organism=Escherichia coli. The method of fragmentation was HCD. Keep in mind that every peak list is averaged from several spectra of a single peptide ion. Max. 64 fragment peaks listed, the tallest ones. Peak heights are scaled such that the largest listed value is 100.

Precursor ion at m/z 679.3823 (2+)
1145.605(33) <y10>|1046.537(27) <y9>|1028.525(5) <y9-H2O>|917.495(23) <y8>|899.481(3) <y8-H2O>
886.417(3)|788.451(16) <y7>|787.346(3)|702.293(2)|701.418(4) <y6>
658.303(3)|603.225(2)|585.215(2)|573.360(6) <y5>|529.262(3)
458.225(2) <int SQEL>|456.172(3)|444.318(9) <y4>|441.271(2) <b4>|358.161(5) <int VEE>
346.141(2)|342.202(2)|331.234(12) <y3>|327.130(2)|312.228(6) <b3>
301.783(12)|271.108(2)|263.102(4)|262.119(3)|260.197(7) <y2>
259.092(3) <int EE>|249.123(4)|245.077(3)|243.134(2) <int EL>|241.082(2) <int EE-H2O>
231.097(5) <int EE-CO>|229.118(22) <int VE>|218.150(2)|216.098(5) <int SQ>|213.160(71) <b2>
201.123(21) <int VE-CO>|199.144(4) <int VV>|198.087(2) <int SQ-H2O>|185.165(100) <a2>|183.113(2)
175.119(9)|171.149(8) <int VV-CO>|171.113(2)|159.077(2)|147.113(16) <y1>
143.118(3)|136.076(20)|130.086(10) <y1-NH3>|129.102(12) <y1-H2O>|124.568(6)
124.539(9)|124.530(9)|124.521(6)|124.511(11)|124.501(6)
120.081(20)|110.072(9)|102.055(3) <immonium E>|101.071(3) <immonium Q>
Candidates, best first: {"LVVEESQELALK": "99%"}
Modified residues: none | Elemental formula: C60H104N14O21 | Monoisotopic mass: 1356.7500 Da | Share of listed intensity explained: 72% | Organism: Escherichia coli | Order not fixed by the main ion series: L1-V2